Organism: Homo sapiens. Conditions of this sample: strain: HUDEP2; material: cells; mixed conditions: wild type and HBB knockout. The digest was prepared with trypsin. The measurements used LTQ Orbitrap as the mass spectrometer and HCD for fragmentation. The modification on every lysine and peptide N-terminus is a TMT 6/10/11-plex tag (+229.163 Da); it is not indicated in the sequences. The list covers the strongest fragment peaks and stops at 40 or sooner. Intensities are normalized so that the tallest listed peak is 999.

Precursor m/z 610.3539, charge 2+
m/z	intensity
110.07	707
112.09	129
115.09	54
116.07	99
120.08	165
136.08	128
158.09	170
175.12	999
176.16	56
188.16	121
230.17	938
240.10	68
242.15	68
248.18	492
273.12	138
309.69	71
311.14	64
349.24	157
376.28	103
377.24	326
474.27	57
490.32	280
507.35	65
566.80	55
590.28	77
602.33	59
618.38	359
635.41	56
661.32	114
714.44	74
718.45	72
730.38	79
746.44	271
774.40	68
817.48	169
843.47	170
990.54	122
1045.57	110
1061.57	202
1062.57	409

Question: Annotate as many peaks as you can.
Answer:
mz,ion
175.12,y1 +R
474.27,y4 +ALD
602.33,y5 +Q
730.38,y6 +Q
843.47,y7 +L
377.24,b1 +F
490.32,b2 +L
618.38,b3 +Q
746.44,b4 +Q
817.48,b5 +A
158.09,y1-NH3
273.12,y2-NH3
349.24,a1
718.45,a4
242.15,internal LQ
112.09,imm(R-NH3)
120.08,imm(F)
230.17,intact tag

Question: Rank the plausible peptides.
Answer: FLQQALDR
Match probability: 99%

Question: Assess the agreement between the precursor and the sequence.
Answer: Computed m/z 610.3535, giving +0.7 ppm error.

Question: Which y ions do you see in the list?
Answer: y1, y4, y5, y6 and y7.

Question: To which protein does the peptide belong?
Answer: Zinc finger protein 148 (ZNF148, Q9UQR1), residues 608 to 615.

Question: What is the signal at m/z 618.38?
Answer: That's b3 at m/z 618.38, in other words the first 3 residues (FLQ), charge 1+.